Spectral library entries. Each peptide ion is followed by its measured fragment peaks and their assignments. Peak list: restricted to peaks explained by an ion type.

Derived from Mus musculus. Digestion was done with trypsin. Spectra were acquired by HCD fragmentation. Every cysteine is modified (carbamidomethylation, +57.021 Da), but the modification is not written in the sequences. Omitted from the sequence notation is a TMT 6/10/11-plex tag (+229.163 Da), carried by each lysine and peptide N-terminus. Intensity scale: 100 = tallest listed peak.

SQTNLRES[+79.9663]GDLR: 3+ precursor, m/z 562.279
102.056	3	E immonium
112.088	6	R-NH3 immonium
158.093	6	y1-NH3
175.120	31	y1
230.171	18	tag ion
271.178	5	y2-NH3
288.204	100	y2
445.262	4	b2
465.275	6	b6++
529.621	17	precursor-H3PO4+++
592.818	5	b9-H3PO4++
650.329	44	b10-H3PO4++
660.352	10	b4
773.440	4	b5
Probability: 99%

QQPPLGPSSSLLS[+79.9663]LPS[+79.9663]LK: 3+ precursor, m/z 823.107
101.072	14	Q immonium
155.082	11	internal GP
157.098	4	internal PS-CO
167.082	12	internal PS-H2O
171.113	4	internal LG
183.113	13	internal SL-H2O
185.093	9	internal PS
201.124	7	internal SL
224.103	10	internal GPS-H2O
226.119	4	internal QP
230.171	51	tag ion
242.114	8	internal GPS
328.220	3	y4-H3PO4++
330.235	3	a1
358.229	23	b1
365.219	3	internal PPLG
376.277	67	y1
377.210	24	y4++
458.295	5	a2
486.289	85	b2
489.361	16	y2
558.382	12	y3-H3PO4
583.342	10	b3
655.436	100	y4-H3PO4
656.361	2	y3
765.483	10	a5
768.515	7	y5-H3PO4
793.478	63	b5
850.501	59	b6
1006.590	2	a8
1034.577	4	b8
1190.636	14	b10-H2O
1208.645	7	b10
1321.726	3	b11
1503.837	3	b13-H3PO4
Probability: 98%